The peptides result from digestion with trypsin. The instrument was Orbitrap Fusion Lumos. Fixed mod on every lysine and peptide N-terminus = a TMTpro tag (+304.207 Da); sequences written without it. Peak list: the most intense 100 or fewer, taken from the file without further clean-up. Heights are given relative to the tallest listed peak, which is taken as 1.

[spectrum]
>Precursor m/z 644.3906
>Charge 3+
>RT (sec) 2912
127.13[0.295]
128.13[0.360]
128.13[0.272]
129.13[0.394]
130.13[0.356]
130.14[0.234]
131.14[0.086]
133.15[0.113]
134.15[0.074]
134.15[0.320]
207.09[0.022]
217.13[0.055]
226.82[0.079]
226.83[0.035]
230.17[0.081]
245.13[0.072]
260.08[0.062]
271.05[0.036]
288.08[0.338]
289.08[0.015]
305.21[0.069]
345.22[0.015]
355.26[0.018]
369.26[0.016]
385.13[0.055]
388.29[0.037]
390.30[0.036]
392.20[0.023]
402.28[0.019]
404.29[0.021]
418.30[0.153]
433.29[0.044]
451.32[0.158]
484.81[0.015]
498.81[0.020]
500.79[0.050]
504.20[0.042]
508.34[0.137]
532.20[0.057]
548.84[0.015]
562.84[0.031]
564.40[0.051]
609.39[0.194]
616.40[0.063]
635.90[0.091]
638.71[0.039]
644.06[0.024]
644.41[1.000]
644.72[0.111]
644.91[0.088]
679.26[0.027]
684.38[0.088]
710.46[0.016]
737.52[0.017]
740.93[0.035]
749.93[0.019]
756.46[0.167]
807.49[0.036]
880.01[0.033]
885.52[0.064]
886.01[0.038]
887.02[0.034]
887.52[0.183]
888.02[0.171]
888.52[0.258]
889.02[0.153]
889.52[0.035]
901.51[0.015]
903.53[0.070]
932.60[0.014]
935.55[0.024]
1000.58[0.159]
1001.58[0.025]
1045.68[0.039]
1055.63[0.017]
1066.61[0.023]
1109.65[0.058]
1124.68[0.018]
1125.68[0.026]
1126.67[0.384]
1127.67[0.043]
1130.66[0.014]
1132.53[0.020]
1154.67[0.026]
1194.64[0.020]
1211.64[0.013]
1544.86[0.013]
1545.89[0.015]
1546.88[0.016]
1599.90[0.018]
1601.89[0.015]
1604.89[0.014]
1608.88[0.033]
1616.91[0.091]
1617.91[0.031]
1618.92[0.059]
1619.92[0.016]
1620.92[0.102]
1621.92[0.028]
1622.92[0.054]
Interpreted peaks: 129.13 -> tag reporter; 128.13 -> tag reporter; 130.13 -> tag reporter; 134.15 -> tag reporter; 127.13 -> tag reporter; 128.13 -> tag reporter; 130.14 -> tag reporter; 451.32 -> y1; 133.15 -> tag reporter; 684.38 -> b6^2; 131.14 -> tag reporter; 134.15 -> tag reporter; 305.21 -> cleaved tag; 564.40 -> y2; 433.29 -> b2^2; 638.71 -> prec-17^3; 807.49 -> y4; 740.93 -> b7^2; 562.84 -> b4^2; 935.55 -> y5; 498.81 -> b3^2; 1194.64 -> y7; 1124.68 -> b4; 737.52 -> b1; 369.26 -> b1^2
Peptide call: KQMQNELK
Match confidence: 90%
Other candidates: nothing close
Mods: only the fixed ones | Molecular formula: C66[13C]21H150N16[15N]6O23S | Monoisotopic mass: 1930.1492 Da | Matched intensity: 36% | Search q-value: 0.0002 | Measured neutral mass: 1930.150 Da